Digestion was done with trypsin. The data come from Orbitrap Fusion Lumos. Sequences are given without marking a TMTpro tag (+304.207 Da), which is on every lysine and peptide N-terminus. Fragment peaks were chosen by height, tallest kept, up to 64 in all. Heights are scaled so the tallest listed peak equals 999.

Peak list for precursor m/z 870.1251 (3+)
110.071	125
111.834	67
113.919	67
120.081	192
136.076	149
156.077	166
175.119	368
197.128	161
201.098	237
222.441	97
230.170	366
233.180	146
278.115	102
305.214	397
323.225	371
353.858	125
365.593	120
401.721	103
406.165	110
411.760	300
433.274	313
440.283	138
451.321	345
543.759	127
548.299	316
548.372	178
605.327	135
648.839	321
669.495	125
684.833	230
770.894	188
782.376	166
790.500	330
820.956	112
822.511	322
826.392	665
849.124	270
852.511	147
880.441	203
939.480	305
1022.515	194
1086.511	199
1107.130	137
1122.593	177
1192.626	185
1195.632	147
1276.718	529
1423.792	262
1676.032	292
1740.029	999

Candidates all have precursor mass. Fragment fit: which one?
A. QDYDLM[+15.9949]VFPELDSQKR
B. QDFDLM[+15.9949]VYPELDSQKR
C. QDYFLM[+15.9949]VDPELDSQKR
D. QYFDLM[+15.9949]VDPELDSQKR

It's A: QDYDLM[+15.9949]VFPELDSQKR. Matched fragment ions of the b and y series: 10 for A, 6 for B, 6 for C and 5 for D.

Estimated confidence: almost certain, 99%
Explained peaks:
| m/z | ion |
|---|---|
| 175.119 | y1 |
| 822.511 | y4 |
| 411.760 | y4 2+ |
| 1276.718 | y8 |
| 1423.792 | y9 |
| 433.274 | b1 |
| 548.299 | b2 |
| 826.392 | b4 |
| 939.480 | b5 |
| 1086.511 | b6 |
| 1022.515 | y14-NH3 2+ |
| 120.081 | Imm-F |
| 136.076 | Imm-Y |
| 305.214 | cleaved tag |